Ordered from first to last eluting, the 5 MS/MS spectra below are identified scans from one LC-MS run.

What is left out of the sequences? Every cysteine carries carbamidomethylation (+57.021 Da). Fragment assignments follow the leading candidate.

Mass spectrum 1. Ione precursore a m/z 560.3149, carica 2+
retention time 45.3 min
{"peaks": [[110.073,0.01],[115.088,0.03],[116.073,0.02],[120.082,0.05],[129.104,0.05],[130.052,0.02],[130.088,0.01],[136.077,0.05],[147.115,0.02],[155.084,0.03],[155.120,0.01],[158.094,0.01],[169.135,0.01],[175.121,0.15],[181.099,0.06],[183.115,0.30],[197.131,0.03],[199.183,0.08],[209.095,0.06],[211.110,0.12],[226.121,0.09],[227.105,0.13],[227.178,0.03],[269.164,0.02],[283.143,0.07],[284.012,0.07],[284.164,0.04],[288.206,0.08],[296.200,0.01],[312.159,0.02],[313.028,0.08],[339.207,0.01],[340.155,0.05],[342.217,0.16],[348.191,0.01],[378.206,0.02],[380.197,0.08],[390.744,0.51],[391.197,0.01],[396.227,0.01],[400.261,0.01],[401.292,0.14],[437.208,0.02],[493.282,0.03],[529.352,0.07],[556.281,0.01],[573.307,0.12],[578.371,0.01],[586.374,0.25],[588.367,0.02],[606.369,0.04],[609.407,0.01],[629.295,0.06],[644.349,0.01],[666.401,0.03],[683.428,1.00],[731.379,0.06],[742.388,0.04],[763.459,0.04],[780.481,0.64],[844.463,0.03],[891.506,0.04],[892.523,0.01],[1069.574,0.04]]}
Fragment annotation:
- 155.084: int. PG
- 158.094: y1-NH3
- 175.121: y1
- 183.115: a2
- 199.183: int. LL-CO
- 209.095: int. EP-H2O
- 211.110: b2
- 227.105: int. EP
- 227.178: int. LL
- 283.143: int. PGQ
- 288.206: y2
- 312.159: a3
- 340.155: b3
- 342.217: y6++
- 380.197: int. PPGQ
- 390.744: y7++
- 396.227: int. PGQL
- 401.292: y3
- 437.208: b4
- 493.282: int. PPGQL
- 529.352: y4
- 586.374: y5
- 606.369: int. PPGQLL
- 666.401: y6-NH3
- 683.428: y6
- 763.459: y7-NH3
- 780.481: y7
Leading candidate: [Gln->pyro-Glu]-QVEPPGQLLR
Assignment confidence: 99%
PTMs: cyclisation to pyroglutamate on the N-terminus
Formula: C50H82N14O15
Precursor mass error: +6.1 ppm
Explained intensity: 77%
Cleavages seen: 8 of 9
Organism: Homo sapiens
Measured neutral mass: 1118.615 Da

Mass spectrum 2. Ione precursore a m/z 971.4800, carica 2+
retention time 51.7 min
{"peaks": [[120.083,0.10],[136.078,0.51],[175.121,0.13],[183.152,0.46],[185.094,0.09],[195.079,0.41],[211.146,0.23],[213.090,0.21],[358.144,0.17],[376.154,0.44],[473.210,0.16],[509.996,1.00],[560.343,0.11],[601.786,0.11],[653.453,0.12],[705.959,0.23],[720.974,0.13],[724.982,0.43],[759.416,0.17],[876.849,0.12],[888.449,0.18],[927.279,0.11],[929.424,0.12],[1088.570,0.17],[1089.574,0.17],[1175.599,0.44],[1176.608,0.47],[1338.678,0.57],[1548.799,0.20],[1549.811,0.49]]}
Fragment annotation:
- 136.078: imm Y
- 175.121: y1
- 213.090: b2-H2O
- 376.154: b3-H2O
- 473.210: b4-H2O
- 888.449: y8
- 1088.570: y10
- 1089.574: y10 13C
- 1175.599: y11
- 1176.608: y11 13C
- 1338.678: y12
- 1548.799: y14
Leading candidate: [Acetyl]-TSYPIYSSIEAAELAER
Assignment confidence: 90%
PTMs: acetylation on the N-terminus
Formula: C86H132N20O31
Precursor mass error: +4.5 ppm
Explained intensity: 44%
Cleavages seen: 6 of 16
Organism: Homo sapiens
Measured neutral mass: 1940.945 Da

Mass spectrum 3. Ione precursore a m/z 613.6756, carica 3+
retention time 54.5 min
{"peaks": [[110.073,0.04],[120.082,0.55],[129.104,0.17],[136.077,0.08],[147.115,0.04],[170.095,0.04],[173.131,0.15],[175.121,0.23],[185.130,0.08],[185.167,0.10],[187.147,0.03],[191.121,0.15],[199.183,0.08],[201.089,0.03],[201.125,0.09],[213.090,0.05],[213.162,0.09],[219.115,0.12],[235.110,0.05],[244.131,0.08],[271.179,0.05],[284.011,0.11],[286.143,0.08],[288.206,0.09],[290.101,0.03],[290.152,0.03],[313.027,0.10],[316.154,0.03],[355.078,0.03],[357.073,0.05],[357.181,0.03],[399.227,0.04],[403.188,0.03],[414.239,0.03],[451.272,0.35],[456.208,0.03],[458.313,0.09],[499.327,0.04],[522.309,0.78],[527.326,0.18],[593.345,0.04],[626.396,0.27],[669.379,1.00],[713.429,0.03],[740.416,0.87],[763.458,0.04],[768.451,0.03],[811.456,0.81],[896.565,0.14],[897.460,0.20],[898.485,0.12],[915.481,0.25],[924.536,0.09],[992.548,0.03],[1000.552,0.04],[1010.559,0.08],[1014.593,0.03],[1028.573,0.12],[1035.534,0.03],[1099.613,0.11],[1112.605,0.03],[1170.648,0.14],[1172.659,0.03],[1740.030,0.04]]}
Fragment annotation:
- 120.082: imm F
- 136.077: imm Y
- 173.131: int. SL-CO
- 175.121: y1
- 185.130: int. LA
- 185.167: int. LV-CO
- 191.121: int. AF-CO
- 201.125: int. SL
- 213.162: int. LV
- 219.115: int. AF
- 235.110: int. AY
- 244.131: b2
- 271.179: y2-NH3
- 286.143: int. DGI
- 288.206: y2
- 290.101: int. SN[Deamidated]S
- 290.152: int. AAF
- 316.154: int. N[Deamidated]SL
- 399.227: int. DGIL
- 403.188: int. SN[Deamidated]SL
- 414.239: b4
- 451.272: y3
- 499.327: a5
- 522.309: y4
- 527.326: b5
- 626.396: b6
- 669.379: y5
- 713.429: b7
- 740.416: y6
- 811.456: y7
- 915.481: b9
- 924.536: y8
- 1010.559: b10-H2O
- 1028.573: b10
- 1099.613: b11
- 1170.648: b12
Leading candidate: KDGILVSN[Deamidated]SLAAFAYIR
Assignment confidence: 99%
PTMs: deamidation on N8
Formula: C84H135N21O25
Precursor mass error: +6.1 ppm
Explained intensity: 81%
Cleavages seen: 13 of 16
Organism: Homo sapiens
Measured neutral mass: 1838.005 Da

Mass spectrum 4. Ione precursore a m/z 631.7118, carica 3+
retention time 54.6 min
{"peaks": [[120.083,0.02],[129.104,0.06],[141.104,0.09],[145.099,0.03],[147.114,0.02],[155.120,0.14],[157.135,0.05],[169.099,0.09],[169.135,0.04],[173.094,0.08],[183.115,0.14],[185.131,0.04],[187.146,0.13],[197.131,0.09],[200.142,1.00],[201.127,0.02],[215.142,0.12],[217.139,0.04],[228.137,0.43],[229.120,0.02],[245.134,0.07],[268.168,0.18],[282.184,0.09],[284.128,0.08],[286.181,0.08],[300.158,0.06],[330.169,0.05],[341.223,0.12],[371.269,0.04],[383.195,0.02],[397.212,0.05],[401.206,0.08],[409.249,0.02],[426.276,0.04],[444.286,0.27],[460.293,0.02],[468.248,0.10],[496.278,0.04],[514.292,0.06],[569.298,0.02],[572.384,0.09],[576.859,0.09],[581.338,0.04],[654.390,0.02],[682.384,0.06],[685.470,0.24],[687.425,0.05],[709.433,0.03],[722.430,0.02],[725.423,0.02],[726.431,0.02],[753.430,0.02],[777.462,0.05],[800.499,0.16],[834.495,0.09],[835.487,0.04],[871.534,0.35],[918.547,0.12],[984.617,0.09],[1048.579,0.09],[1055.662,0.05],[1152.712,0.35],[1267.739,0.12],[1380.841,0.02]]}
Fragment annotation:
- 129.104: y1-H2O
- 141.104: int. PA-CO
- 145.099: int. TA-CO
- 147.114: y1
- 157.135: int. AI-CO
- 169.099: int. PA
- 173.094: int. TA
- 183.115: int. SL-H2O
- 185.131: int. AI
- 187.146: int. LT-CO
- 197.131: int. LT-H2O
- 200.142: a2
- 201.127: int. SL
- 215.142: int. LT
- 228.137: b2
- 229.120: int. ID
- 268.168: int. LTA-H2O
- 282.184: int. PAI
- 284.128: int. DPA
- 286.181: int. LTA
- 300.158: int. AID
- 341.223: b3
- 397.212: int. AIDP
- 401.206: int. TAID
- 426.276: y4-H2O
- 444.286: y4
- 468.248: int. PAIAN[Deamidated]
- 496.278: b5-NH3
- 572.384: y5
- 576.859: y11++
- 581.338: int. PAIAN[Deamidated]L
- 685.470: y6
- 725.423: b14++
- 726.431: y14++
- 800.499: y7
- 871.534: y8
- 984.617: y9
- 1055.662: y10
- 1152.712: y11
- 1267.739: y12
Leading candidate: NILTAIDPAIAN[Deamidated]LKPSLK
Assignment confidence: 99%
PTMs: deamidation on N12
Formula: C86H149N21O26
Precursor mass error: +8.1 ppm
Explained intensity: 82%
Cleavages seen: 13 of 17
Organism: Homo sapiens
Measured neutral mass: 1892.114 Da

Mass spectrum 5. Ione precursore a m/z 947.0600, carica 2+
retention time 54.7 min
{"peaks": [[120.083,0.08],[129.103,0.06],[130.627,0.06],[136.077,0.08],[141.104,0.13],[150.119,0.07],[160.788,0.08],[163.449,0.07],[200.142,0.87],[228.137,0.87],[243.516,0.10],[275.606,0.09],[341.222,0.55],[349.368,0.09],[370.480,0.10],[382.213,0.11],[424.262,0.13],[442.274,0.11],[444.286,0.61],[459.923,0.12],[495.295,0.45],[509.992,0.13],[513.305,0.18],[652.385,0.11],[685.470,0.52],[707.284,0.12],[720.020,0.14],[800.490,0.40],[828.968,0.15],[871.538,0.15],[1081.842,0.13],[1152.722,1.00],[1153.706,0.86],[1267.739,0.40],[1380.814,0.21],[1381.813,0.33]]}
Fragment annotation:
- 129.103: y1-H2O
- 200.142: a2
- 228.137: b2
- 341.222: b3
- 424.262: b4-H2O
- 442.274: b4
- 444.286: y4
- 495.295: b5-H2O
- 513.305: b5
- 685.470: y6
- 800.490: y7
- 871.538: y8
- 1152.722: y11
- 1267.739: y12
- 1380.814: y13
- 1381.813: y13 13C
Leading candidate: NILTAIDPAIAN[Deamidated]LKPSLK
Assignment confidence: 99%
PTMs: deamidation on N12
Formula: C86H149N21O26
Precursor mass error: +3.8 ppm
Explained intensity: 71%
Cleavages seen: 10 of 17
Organism: Homo sapiens
Measured neutral mass: 1892.105 Da

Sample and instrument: This sample is of Homo sapiens origin. Proteolysis was carried out with trypsin. MS2 fragmentation method: HCD.